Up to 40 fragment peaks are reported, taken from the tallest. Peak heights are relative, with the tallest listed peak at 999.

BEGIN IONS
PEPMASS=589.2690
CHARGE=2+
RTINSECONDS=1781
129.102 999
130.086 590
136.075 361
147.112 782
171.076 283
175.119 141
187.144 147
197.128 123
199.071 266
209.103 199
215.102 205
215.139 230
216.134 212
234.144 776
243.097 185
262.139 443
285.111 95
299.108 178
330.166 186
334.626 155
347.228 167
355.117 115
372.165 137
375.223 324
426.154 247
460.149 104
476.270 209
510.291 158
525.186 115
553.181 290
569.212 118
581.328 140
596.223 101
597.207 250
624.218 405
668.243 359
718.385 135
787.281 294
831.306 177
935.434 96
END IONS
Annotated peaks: y1 (147.112), y2 (234.144), y3 (347.228), y4 (510.291), y5 (581.328), y6 (718.385), y8 (935.434), b2 (243.097), b4 (460.149), b5 (597.207), b5 2+ (299.108), b6 (668.243), b6 2+ (334.626), b7 (831.306), y1-H2O (129.102), y1-NH3 (130.086), y2-H2O (216.134), a2 (215.102), a5 (569.212), internal HA (209.103), internal GC(cam)H (355.117), internal HAY (372.165), internal GC(cam)HA (426.154), Y immonium (136.075)
ID: (+26)-TDGC(cam)HAYLSK [0.90]
Precursor mass error: +0.1 ppm
Backbone bonds with an ion: 7 of 9
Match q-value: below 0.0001
Taxon: Homo sapiens
Measured neutral mass: 1176.523 Da
Residues whose order the peaks leave open: T1-D2, G3-C4

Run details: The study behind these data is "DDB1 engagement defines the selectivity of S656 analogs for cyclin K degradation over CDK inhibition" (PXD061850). Sample organism: Homo sapiens. The sample: strain: OCI-AML5; material: cells. Cleaved with trypsin. The instrument was Q Exactive HF, and the fragmentation method was HCD.